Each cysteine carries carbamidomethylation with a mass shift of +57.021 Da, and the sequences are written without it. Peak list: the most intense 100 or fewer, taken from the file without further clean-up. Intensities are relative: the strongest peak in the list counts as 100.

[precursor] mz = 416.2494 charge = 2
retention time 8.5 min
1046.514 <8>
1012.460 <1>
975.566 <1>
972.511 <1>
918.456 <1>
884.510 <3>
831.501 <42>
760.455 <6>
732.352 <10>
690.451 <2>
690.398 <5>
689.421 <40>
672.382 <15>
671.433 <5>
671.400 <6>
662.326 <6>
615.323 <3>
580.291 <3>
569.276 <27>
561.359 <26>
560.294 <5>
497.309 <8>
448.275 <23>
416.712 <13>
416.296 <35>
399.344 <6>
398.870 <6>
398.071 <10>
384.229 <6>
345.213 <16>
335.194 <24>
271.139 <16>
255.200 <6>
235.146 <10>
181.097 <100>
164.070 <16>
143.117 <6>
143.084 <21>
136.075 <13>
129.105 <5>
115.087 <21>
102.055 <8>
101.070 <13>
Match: AAQILSTK
Assignment confidence: secure, 99%
Lower-ranked matches: none
PTMs: none; Chemical formula: C36H66N10O12; Theoretical neutral mass: 830.4862 Da; Share of listed intensity explained: 40%; Bonds covered: 5 of 7; Precursor neutral mass: 830.484 Da; Residues whose order the peaks leave open: S6-K8
Interpreted peaks: 101.070 = Q immonium; 115.087 = a2+; 143.084 = b2+; 271.139 = b3+; 335.194 = y3+; 345.213 = y6++; 384.229 = b4+; 448.275 = y4+; 497.309 = b5+; 561.359 = y5+; 671.400 = y6-H2O+; 672.382 = y6-NH3+; 689.421 = y6+; 760.455 = y7+

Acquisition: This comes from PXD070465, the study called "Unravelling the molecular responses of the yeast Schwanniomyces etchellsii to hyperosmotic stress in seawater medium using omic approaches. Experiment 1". Sample details: organism: Schwanniomyces etchellsii; strain: CECT 11406; material: yeast cells. Protein digestion was performed with trypsin. The experiment used TripleTOF 6600+ as its mass spectrometer.